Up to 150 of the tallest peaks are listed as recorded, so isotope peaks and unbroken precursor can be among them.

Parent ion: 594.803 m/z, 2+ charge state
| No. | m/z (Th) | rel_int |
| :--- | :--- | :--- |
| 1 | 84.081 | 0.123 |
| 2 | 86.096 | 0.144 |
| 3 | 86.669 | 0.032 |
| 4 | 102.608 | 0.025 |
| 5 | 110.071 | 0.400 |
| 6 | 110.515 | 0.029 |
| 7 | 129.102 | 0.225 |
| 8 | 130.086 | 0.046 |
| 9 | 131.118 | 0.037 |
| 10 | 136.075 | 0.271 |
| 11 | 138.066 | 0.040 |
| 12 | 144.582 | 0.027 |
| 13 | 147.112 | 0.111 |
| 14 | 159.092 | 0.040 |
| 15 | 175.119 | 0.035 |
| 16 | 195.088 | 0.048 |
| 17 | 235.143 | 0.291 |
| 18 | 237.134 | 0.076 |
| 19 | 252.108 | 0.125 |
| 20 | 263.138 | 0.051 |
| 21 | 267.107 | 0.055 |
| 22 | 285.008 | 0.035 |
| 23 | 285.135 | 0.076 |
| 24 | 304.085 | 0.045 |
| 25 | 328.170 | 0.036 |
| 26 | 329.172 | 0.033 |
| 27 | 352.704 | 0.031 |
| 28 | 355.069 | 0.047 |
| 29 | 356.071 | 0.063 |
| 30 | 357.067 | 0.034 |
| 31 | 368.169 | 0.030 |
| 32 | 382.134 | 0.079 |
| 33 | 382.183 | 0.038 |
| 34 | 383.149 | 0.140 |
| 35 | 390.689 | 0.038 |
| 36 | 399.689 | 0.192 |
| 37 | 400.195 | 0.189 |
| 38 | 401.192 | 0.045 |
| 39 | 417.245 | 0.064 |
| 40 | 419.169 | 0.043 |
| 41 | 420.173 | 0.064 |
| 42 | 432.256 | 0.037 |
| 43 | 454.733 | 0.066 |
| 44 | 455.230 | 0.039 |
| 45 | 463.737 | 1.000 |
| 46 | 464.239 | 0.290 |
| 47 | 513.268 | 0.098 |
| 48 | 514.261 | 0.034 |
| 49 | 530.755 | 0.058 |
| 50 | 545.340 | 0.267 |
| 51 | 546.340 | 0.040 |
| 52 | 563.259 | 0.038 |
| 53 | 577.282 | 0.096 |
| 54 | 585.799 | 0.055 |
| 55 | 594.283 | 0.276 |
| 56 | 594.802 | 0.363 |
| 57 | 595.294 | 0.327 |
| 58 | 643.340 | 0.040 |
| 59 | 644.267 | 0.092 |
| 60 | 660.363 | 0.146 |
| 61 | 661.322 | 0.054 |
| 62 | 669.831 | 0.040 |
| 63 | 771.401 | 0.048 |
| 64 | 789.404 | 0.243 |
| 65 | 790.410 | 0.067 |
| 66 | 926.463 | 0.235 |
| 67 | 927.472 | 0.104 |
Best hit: YVHEDIREK
Confidence in the match: very high, 99%
Formula: C52H81N15O17
Share of listed intensity explained: 67%
Peptide ends: one end was not made by the enzyme
Stretches of unproven order: R7-E8
Annotated peaks: 463.737 (y(7)^2), 110.071 (imm. H), 594.802 (parent^2), 235.143 (a(2)), 464.239 (y(7)^2 isotope), 136.075 (imm. Y), 545.340 (y(4)), 789.404 (y(6)), 926.463 (y(7)), 129.102 (y(1)-H2O), 660.363 (y(5)), 86.096 (imm. L/I), 84.081 (imm. K-NH3), 147.112 (y(1)), 927.472 (y(7) isotope), 513.268 (y(8)^2), 644.267 (b(5)), 382.134 (internal HED), 237.134 (internal VH), 790.410 (y(6) isotope), 454.733 (y(7)-H2O^2), 267.107 (internal HE), 585.799 (parent-H2O^2), 263.138 (b(2)), 771.401 (y(6)-H2O), 130.086 (y(1)-NH3), 643.340 (y(5)-NH3), 546.340 (y(4) isotope), 455.230 (y(7)-H2O^2 isotope), 382.183 (b(3)-H2O), 432.256 (y(3)), 514.261 (internal EDIR)

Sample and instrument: The origin of the sample is Maribacter sp. MAR_2009_72. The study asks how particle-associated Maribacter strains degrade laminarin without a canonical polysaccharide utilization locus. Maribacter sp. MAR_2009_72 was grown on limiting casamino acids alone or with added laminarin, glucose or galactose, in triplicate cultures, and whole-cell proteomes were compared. Experimental condition: strain: MAR_2009_72 (DSM 29384); material: cells; medium: HaHa_100V with 0.3 g/L casamino acids; treatment: galactose; dose: 2 g/L; time: harvest at OD600 0.25. Enzymatic digestion was performed using trypsin. Data were collected with HCD fragmentation on Q Exactive HF.